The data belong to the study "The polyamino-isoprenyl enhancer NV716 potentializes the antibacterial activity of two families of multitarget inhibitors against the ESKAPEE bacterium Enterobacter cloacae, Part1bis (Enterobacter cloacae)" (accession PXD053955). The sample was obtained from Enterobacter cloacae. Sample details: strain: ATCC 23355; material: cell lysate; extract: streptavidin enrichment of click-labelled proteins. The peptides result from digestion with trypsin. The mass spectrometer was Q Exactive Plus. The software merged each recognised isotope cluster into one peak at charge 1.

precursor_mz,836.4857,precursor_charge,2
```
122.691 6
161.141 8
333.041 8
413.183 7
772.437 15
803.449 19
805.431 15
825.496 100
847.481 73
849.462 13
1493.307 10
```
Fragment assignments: y7 (847.48), b8 (825.50)
Best match: GTANVRLIADLLLM(ox)R
Conf.: toss-up, 60%
Observed mass: 1670.957 Da